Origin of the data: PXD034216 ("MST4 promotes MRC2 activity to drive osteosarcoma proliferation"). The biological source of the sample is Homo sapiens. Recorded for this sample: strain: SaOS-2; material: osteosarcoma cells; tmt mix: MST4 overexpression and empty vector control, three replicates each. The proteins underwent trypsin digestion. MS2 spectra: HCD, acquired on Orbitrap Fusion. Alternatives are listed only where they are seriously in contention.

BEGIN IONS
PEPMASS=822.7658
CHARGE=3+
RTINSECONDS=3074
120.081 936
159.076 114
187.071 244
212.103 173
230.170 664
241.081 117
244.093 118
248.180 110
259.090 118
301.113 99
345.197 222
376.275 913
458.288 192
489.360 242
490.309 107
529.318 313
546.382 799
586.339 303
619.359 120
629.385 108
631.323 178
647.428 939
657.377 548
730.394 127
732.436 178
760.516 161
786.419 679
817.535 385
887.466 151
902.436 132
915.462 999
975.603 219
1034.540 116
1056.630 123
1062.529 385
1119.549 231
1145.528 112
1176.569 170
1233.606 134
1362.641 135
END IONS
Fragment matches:
- 376.275: y1 +K[+229.1629]
- 489.360: y2 +I
- 546.382: y3 +G
- 647.428: y4 +T
- 760.516: y5 +L
- 817.535: y6 +G
- 975.603: y8 +GT
- 345.197: b1 +[+229.1629]-D
- 529.318: b3 +LA
- 586.339: b4 +G
- 657.377: b5 +A
- 786.419: b6 +E
- 915.462: b7 +E
- 1062.529: b8 +F
- 1119.549: b9 +G
- 1176.569: b10 +G
- 1362.641: b12 +GE
- 629.385: a5
- 887.466: a7
- 1034.540: a8
- 159.076: internal-GT
- 187.071: internal-GE
- 241.081: internal-EE-H2O
- 244.093: internal-GGE
- 259.090: internal-EE
- 301.113: internal-GGGE
- 120.081: immonium F
- 230.170: whole tag
Suggested sequence: [+229.1629]-DLAGAEEFGGGEEGTGLTGIK[+229.1629]
Estimated probability: 0.99
Modified residues: a TMT 6/10/11-plex tag on the N-terminus and a TMT 6/10/11-plex tag on K21 | Mass error: +2.6 ppm | Intensity explained: 86% | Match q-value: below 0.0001 | Stretches of unproven order: L2-A3, G11-E12, G14-T15